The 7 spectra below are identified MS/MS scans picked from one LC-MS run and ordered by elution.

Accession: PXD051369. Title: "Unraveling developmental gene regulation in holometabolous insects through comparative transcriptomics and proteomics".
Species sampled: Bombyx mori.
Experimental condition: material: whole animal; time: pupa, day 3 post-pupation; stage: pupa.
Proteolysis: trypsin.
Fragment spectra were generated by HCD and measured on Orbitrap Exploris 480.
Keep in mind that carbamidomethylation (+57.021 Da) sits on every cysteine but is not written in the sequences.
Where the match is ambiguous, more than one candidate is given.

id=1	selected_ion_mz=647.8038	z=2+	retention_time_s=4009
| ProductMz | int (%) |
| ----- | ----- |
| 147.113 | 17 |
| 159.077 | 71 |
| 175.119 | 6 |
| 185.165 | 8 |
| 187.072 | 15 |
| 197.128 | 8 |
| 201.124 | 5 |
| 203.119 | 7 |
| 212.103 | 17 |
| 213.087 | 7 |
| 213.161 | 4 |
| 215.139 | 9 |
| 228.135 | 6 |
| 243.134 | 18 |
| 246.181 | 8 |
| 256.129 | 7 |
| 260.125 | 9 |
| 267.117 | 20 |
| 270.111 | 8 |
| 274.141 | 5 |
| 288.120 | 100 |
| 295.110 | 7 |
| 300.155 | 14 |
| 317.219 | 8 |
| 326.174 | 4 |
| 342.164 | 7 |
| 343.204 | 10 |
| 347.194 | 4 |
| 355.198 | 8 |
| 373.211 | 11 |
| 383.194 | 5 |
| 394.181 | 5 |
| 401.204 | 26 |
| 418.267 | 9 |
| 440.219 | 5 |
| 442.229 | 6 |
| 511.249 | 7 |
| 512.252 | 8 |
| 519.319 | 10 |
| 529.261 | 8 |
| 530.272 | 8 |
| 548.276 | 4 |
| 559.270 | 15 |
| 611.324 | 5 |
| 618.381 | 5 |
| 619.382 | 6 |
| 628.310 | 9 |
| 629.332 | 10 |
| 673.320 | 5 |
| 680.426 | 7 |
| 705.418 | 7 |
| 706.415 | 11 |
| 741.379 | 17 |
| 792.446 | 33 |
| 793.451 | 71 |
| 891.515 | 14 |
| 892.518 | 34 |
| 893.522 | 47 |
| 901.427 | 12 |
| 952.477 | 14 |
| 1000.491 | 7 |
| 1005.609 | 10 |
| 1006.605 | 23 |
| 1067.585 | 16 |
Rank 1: M[Oxidation]FVDLNPDAEK (0.90)
Calculated mass: 1293.5911 Da
Bonds covered: 6 of 10
Protein: Guanine nucleotide-binding protein subunit alpha (692442, A0A8R2C4W7)
Protein positions: 349-359
Peak labels: y1 at 147.113, a2 at 267.117, b2 at 295.110, y3 at 347.194, b3 at 394.181, y5 at 559.270, y6 at 673.320, y8 at 901.427, y9 at 1000.491
Another precursor seems to contribute: TGELVSSVTTAVK [z=2] - b2 at 159.077, y2 at 246.181, b3 at 288.120, y3 at 317.219, b4 at 401.204, y4 at 418.267, y6 at 618.381, y7 at 705.418, y8 at 792.446, y9 at 891.515

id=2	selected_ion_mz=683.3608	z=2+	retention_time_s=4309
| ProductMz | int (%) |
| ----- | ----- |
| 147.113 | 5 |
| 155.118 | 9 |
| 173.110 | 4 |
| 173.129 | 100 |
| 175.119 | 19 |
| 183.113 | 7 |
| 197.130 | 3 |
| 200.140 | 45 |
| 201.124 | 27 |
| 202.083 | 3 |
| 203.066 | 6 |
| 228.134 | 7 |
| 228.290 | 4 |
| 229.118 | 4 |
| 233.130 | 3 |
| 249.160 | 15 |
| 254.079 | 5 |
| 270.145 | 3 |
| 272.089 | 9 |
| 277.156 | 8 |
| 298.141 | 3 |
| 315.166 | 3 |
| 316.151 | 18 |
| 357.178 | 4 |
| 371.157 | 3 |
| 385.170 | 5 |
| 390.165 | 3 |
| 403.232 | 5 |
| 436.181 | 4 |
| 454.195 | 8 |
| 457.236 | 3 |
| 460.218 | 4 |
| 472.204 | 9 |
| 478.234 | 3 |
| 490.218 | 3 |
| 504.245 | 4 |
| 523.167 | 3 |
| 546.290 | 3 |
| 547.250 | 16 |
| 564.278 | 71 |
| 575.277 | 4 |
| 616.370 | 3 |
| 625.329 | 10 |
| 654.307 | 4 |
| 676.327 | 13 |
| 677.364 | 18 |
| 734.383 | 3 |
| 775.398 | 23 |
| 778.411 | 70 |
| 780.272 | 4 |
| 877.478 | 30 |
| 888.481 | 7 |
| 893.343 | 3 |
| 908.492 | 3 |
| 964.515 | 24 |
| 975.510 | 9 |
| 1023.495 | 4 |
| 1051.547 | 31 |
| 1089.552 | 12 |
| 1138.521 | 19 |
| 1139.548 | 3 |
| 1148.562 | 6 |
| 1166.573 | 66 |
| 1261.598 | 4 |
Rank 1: LYNSIVTGDIDR (0.90)
Calculated mass: 1364.6936 Da
Bonds covered: 8 of 11
Protein: Microvitellogenin-like (A0A8R2R0U4)
Protein positions: 37-48
Peak labels: y1 at 175.119, a2 at 249.160, b2 at 277.156, y3 at 403.232, b4-H2O at 460.218, b4 at 478.234, y5 at 575.277, y6 at 676.327, y7 at 775.398, y8 at 888.481, y9 at 975.510, y10 at 1089.552
Another precursor seems to contribute: SIDSSVTIPYER [z=2] - b2 at 201.124, b3 at 316.151, b5 at 490.218, y4 at 564.278, y5 at 677.364, y6 at 778.411, y7 at 877.478, y8 at 964.515, y9 at 1051.547, y10 at 1166.573

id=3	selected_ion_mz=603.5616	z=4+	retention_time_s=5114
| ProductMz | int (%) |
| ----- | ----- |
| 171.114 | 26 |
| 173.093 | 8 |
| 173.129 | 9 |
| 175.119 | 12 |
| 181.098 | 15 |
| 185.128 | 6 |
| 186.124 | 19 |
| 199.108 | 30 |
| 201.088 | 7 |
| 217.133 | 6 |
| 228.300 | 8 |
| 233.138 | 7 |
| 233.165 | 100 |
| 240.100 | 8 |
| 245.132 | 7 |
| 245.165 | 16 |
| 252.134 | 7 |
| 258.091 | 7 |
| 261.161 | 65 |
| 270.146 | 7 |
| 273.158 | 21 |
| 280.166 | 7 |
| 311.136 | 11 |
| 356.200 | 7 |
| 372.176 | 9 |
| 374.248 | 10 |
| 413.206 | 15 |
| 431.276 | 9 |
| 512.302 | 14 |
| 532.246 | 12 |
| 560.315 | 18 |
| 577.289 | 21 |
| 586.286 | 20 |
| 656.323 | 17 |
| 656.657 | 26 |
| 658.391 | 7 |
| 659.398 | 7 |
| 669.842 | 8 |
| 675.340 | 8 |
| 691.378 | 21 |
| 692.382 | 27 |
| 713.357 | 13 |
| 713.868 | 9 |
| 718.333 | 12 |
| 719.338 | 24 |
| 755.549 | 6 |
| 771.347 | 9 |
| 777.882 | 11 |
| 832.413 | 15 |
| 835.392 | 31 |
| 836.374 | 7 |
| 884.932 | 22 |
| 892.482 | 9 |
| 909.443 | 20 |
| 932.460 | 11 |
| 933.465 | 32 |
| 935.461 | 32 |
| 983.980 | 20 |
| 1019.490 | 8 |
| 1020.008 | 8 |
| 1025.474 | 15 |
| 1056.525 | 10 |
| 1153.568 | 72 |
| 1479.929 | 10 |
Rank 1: IFIAPTVDESGKPFSFDEQRK (0.99)
Calculated mass: 2410.2169 Da
Bonds covered: 15 of 20
Peak labels: int PT-CO at 171.114, int PT-H2O at 181.098, int IA at 185.128, int GK at 186.124, int PT at 199.108, a2 at 233.165, int APT-H2O at 252.134, b2 at 261.161, int APT at 270.146, int SGK at 273.158, b3 at 374.248, int PTVD at 413.206, y3 at 431.276, y4 at 560.315, y9²⁺ at 577.289, y17³⁺ at 656.323, y17³⁺+i at 656.657, y11²⁺ at 669.842, y5 at 675.340, y12²⁺ at 713.357, y13²⁺ at 777.882, y14²⁺ at 835.392, y15²⁺ at 884.932, y7 at 909.443, y16²⁺ at 935.461, y17²⁺ at 983.980, y18²⁺ at 1019.490, y8 at 1056.525, y9 at 1153.568

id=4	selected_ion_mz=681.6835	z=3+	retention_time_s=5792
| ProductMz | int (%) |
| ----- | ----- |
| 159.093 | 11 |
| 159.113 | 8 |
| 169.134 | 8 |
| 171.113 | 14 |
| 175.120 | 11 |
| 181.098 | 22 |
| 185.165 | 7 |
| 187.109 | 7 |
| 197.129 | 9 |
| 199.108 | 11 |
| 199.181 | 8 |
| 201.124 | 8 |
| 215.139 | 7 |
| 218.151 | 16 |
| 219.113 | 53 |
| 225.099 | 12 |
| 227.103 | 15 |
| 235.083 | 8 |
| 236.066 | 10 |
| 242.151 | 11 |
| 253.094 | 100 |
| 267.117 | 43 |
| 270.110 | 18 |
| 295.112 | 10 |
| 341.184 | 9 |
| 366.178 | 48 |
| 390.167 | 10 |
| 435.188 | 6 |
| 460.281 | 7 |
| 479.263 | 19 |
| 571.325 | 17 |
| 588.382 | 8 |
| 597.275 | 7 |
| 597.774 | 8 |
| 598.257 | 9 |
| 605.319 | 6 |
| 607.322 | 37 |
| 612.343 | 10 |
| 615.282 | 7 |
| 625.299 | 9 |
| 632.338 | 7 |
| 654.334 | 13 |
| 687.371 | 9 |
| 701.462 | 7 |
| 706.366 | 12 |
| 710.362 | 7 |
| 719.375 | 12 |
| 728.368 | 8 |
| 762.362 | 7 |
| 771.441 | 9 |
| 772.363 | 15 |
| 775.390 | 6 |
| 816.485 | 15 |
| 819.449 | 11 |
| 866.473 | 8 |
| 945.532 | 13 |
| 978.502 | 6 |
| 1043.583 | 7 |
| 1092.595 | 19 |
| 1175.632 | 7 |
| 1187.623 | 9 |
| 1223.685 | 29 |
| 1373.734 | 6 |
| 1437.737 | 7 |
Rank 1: QPPEYLQPGDVLTSEIEK (0.90)
Calculated mass: 2042.0208 Da
Bonds covered: 6 of 17
Peak labels: b4-NH3 at 435.188, b5-H2O at 597.275, b5-NH3 at 598.257, y5 at 605.319, b5 at 615.282, y6 at 706.366, b6-H2O at 710.362, b6 at 728.368, y7 at 819.449, y11 at 1187.623

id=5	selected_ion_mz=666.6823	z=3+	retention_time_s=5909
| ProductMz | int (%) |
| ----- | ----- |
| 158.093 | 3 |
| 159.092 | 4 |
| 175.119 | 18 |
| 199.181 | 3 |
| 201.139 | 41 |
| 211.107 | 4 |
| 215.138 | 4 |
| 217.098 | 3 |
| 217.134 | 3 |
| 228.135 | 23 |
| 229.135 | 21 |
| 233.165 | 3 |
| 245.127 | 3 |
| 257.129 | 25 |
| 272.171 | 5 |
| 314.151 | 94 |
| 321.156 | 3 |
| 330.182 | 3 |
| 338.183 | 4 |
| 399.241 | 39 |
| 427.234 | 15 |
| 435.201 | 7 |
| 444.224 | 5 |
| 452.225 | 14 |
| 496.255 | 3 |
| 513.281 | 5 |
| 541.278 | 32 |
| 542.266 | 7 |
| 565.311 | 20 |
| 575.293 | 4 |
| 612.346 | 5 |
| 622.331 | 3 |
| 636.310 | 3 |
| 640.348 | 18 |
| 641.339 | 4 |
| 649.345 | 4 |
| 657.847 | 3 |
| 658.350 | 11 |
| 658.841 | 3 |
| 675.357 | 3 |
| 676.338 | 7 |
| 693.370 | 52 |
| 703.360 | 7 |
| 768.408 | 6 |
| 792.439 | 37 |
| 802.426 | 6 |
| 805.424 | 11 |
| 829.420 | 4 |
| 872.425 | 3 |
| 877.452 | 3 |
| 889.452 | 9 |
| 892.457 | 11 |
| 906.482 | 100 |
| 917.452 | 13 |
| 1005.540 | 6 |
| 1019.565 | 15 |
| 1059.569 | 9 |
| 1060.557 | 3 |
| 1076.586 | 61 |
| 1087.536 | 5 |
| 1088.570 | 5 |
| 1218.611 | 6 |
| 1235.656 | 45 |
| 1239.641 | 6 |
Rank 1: VQLPSSFYALSPEEFKR (0.99)
Calculated mass: 1997.0258 Da
Bonds covered: 9 of 16
Protein: UBX domain-containing protein (A0A8R2CA10)
Protein positions: 288-304
Peak labels: y1-NH3 at 158.093, y1 at 175.119, b2-NH3 at 211.107, y3-NH3²⁺ at 217.134, b2 at 228.135, b6 at 612.346, y6 at 805.424, y14²⁺ at 829.420, y15-NH3²⁺ at 877.452, y7 at 892.457, y8 at 1005.540, y9 at 1076.586, b10-H2O at 1088.570, y10 at 1239.641

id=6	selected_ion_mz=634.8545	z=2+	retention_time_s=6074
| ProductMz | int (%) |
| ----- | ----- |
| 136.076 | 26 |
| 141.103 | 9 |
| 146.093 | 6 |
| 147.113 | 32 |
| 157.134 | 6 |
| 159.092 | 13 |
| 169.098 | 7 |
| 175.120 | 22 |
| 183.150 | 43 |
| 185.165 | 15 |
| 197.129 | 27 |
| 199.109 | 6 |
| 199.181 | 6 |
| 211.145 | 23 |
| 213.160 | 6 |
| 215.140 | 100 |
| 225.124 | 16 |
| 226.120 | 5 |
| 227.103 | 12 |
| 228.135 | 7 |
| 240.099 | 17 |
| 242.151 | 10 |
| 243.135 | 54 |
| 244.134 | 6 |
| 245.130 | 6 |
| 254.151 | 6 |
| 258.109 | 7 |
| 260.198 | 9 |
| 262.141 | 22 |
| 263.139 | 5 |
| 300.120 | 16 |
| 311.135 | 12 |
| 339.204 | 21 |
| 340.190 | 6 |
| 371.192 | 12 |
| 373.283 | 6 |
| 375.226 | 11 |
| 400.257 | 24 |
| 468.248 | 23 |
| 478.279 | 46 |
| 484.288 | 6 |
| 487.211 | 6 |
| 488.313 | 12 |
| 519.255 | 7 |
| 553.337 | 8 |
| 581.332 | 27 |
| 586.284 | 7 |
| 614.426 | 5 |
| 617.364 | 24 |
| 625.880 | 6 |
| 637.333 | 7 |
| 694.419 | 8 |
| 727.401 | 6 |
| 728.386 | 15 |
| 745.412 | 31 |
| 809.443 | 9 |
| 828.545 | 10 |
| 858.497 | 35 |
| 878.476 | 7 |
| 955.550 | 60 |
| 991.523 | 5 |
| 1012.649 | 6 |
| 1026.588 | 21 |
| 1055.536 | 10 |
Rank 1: ELAPLQELIDK (0.90)
Calculated mass: 1267.7024 Da
Bonds covered: 8 of 10
Peak labels: int AP-CO at 141.103, y1 at 147.113, int AP at 169.098, int PL-CO at 183.150, int PL at 211.145, a2 at 215.140, b2-H2O at 225.124, int QE-H2O at 240.099, int LQ at 242.151, b2 at 243.135, int QE at 258.109, y2 at 262.141, int PLQ at 339.204, int LQE at 371.192, y3 at 375.226, int PLQE at 468.248, y8²⁺ at 478.279, y4 at 488.313, int PLQEL at 581.332, int PLQELI at 694.419, y6-H2O at 727.401, y6-NH3 at 728.386, y6 at 745.412, y7 at 858.497, y8 at 955.550, y9 at 1026.588

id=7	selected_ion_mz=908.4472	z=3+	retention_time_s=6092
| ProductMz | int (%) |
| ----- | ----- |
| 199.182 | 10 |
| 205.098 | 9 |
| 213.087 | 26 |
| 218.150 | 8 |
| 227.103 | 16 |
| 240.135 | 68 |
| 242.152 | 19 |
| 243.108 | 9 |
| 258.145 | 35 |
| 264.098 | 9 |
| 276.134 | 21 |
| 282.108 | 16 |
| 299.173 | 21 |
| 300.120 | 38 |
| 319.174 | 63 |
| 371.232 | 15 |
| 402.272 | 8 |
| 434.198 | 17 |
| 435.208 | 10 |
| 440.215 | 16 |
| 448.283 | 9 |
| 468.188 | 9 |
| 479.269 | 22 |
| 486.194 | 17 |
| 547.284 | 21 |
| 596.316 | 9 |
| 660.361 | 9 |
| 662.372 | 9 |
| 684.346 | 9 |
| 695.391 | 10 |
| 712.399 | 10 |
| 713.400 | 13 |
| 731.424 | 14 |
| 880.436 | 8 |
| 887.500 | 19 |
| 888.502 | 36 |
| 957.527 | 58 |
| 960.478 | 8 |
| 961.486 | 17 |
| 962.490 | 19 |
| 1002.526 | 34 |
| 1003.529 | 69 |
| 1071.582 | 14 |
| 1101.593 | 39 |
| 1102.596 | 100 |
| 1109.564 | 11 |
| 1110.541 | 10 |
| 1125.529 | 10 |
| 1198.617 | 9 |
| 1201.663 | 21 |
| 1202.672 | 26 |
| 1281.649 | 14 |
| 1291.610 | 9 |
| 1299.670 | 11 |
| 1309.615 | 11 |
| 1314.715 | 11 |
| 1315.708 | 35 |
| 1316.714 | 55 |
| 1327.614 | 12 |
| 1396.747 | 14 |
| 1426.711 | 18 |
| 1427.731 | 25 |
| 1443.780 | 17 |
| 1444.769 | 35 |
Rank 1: ANIMMAVHQETTPDLNPETLDALAK (0.90)
Calculated mass: 2722.3306 Da
Bonds covered: 9 of 24
Protein: BRO1 domain-containing protein (A0A8R1WH06)
Protein positions: 160-184
Peak labels: y2 at 218.150, b3 at 299.173, y4 at 402.272, y9²⁺ at 479.269, y7 at 731.424, y9 at 957.527, y10 at 1071.582, b10 at 1125.529, y12-H2O at 1281.649, y12 at 1299.670, b12-H2O at 1309.615, b12 at 1327.614, y13 at 1396.747